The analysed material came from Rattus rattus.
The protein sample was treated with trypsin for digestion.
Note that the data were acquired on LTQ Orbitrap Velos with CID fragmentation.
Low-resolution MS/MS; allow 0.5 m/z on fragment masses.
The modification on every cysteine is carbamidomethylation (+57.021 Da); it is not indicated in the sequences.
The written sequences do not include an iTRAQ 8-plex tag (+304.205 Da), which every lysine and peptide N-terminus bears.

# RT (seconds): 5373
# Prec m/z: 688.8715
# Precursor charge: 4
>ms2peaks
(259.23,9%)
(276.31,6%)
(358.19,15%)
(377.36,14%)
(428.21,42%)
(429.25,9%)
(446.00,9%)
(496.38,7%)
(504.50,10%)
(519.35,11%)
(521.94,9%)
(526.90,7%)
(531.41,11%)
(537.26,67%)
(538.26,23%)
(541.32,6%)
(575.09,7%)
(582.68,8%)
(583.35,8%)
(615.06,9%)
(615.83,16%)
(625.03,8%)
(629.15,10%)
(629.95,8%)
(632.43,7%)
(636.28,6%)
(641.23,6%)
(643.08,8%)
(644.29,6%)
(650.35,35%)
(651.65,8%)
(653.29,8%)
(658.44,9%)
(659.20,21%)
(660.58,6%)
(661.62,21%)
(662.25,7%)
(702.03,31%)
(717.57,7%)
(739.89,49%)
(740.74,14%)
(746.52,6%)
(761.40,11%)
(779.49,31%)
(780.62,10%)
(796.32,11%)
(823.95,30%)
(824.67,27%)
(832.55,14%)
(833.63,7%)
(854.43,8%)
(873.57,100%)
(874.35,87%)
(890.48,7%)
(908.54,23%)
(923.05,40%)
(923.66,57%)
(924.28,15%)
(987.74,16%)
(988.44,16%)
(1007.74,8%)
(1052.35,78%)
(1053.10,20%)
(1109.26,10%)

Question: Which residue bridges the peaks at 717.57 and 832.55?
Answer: Between the peaks lies a gap of 114.98, matching aspartate (D), for which the residue mass is 115.03.

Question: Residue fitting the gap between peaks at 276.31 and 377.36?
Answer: The difference is 101.05, which corresponds to threonine (T), residue mass 101.05.

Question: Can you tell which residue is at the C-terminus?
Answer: R = arginine.

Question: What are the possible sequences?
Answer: LLADDPFFRVPAVVEELCTTR (prob. 99%)

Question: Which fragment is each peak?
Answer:
m/z 276.31: y2
m/z 377.36: y3
m/z 537.26: y4
m/z 650.35: y5
m/z 779.49: y6
m/z 908.54: y7
m/z 1007.74: y8
m/z 504.50: y8 2+
m/z 641.23: y16 3+
m/z 531.41: b2
m/z 717.57: b4
m/z 832.55: b5
m/z 739.89: b10 2+
m/z 823.95: b12 2+
m/z 873.57: b13 2+
m/z 923.05: b14 2+
m/z 987.74: b15 2+
m/z 1052.35: b16 2+
m/z 259.23: y2-NH3
m/z 519.35: y4-H2O
m/z 632.43: y5-H2O
m/z 761.40: y6-H2O
m/z 890.48: y7-H2O
m/z 538.26: y4 isotope
m/z 780.62: y6 isotope
m/z 833.63: b5 isotope

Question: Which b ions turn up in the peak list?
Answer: b2, b4, b5, b10, b12, b13, b14, b15 and b16.

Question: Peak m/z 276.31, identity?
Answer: m/z 276.31 is labelled y2, which refers to the last 2 residues (TR), charge 1+.

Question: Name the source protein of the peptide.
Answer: Atypical kinase COQ8B, mitochondrial (Coq8b, Q6AY19, Rattus norvegicus), residues 296 to 316 (not unique: other genes encoding it, 1).